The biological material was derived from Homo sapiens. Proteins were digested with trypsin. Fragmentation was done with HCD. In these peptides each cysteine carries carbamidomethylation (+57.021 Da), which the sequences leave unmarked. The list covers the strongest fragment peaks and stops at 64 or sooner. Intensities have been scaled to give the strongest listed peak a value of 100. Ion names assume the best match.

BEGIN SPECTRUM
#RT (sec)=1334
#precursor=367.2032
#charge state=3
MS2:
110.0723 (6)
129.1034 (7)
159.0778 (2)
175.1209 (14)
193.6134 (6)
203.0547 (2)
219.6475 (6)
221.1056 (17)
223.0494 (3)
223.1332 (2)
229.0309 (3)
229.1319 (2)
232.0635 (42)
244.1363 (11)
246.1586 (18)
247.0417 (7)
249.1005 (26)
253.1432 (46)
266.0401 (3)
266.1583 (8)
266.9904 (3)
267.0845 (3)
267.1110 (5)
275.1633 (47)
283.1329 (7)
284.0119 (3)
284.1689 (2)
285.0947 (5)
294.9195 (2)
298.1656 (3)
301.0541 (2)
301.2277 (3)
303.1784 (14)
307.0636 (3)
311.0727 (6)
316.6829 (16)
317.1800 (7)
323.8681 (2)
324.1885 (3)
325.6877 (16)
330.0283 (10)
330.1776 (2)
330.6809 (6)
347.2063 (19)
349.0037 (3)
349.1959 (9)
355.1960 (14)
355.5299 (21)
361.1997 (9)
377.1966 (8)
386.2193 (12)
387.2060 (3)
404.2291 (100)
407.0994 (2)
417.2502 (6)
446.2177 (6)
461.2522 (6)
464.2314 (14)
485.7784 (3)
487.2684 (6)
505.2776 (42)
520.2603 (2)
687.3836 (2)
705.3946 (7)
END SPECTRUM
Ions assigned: 110.0723 = immonium H, 159.0778 = int(TG), 175.1209 = y1, 193.6134 = y4-H2O^2, 229.1319 = y2-NH3, 244.1363 = y5-H2O^2, 246.1586 = y2, 249.1005 = b2-H2O, 253.1432 = y5^2, 267.1110 = b2, 298.1656 = b5^2, 324.1885 = y9^3, 330.1776 = y3-NH3, 347.2063 = y3, 361.1997 = precursor-H2O^3, 377.1966 = b7^2, 386.2193 = y4-H2O, 387.2060 = y4-NH3, 404.2291 = y4, 417.2502 = y8^2, 464.2314 = b4-H2O, 485.7784 = y9^2, 487.2684 = y5-H2O, 505.2776 = y5, 687.3836 = y7-H2O, 705.3946 = y7
Top hit: EHKSLTGTAR
Confidence: 99%
Also possible: nothing close
Modified residues: none
Backbone bonds with an ion: 8 of 9
Observed mass: 1098.588 Da